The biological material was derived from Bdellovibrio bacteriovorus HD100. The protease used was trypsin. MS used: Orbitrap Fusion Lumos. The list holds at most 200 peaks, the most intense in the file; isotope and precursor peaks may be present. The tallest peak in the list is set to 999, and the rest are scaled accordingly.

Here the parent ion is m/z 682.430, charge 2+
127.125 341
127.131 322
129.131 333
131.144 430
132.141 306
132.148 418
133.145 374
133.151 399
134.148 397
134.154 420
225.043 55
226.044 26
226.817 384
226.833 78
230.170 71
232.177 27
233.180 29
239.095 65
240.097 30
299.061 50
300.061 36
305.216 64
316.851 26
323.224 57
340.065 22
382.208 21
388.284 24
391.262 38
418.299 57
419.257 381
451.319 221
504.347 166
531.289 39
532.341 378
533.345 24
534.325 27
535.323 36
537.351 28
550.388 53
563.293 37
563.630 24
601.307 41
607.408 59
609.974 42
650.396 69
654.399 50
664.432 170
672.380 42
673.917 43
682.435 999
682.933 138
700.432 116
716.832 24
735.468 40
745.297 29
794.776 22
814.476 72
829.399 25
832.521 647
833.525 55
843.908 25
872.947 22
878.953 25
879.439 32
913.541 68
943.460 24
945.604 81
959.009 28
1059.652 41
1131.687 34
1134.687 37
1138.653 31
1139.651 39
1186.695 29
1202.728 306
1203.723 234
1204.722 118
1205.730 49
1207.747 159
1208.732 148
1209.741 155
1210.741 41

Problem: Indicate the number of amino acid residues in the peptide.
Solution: A total of 8 residues.

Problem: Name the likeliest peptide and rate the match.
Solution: [TMTpro]-NLPAGGVK[TMTpro]
ID confidence: 0.90
Runners-up: [TMTpro]-NIPANVK[TMTpro] (0.05)
The fragments do not clearly separate these candidates.

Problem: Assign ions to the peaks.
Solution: 127.125 reporter, 127.131 reporter, 129.131 reporter, 131.144 reporter, 132.141 reporter, 132.148 reporter, 133.145 reporter, 133.151 reporter, 134.148 reporter, 134.154 reporter, 305.216 tag ion, 382.208 internal PAGGV, 391.262 a1+, 419.257 b1+, 451.319 y1+, 504.347 a2+, 532.341 b2+, 533.345 b2+ M+1, 550.388 y2+, 607.408 y3+, 664.432 y4+, 673.917 parent-NH3++, 682.435 parent++, 682.933 parent++ M+1, 700.432 b4+, 735.468 y5+, 814.476 b6+, 832.521 y6+, 833.525 y6+ M+1, 913.541 b7+, 945.604 y7+

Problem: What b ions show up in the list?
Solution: b1, b2, b4, b6 and b7.